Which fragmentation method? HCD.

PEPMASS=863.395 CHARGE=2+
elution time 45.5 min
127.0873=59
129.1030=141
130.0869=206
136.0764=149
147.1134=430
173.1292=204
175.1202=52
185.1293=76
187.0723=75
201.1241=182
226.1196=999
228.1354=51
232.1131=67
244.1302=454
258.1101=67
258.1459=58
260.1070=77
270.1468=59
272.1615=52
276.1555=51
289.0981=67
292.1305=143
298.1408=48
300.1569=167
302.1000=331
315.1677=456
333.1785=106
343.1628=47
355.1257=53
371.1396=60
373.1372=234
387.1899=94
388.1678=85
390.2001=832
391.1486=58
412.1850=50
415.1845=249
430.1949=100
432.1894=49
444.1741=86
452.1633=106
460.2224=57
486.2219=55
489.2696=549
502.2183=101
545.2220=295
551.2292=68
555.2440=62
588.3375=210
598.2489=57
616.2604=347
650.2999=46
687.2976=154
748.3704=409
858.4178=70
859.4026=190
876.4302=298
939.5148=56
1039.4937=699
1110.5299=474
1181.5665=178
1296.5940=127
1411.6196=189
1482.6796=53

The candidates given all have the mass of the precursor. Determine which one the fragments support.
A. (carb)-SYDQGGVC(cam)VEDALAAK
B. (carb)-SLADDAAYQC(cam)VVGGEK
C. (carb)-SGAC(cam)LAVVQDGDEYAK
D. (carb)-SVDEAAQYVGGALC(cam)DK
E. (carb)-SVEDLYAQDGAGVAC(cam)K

The answer is B, (carb)-SLADDAAYQC(cam)VVGGEK. Series b and y, matched ions: 2 for A, 19 for B, 1 for C, 5 for D and 1 for E.

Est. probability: 99%
Explained peaks: y1-H2O 129.10, y1-NH3 130.09, Y immonium 136.08, y1 147.11, int LA 185.13, int AD 187.07, b2-H2O 226.12, int C(cam)V-CO 232.11, b2 244.13, int DAA 258.11, y2-H2O 258.15, int C(cam)V 260.11, y2 276.16, int QC(cam) 289.10, int YQ 292.13, int LAD 300.16, int ADD 302.10, b3 315.17, y3 333.18, int VGGE 343.16, int ADDA 373.14, int QC(cam)V 388.17, y4 390.20, b4-H2O 412.19, int LADD 415.18, b4 430.19, int YQC(cam) 452.16, y5 489.27, b5 545.22, int YQC(cam)V 551.23, y6 588.34, b6-H2O 598.25, b6 616.26, b7 687.30, y7 748.37, y8-H2O 858.42, y8-NH3 859.40, y8 876.43, y9 1039.49, y10 1110.53, y11 1181.57, y12 1296.59, y13 1411.62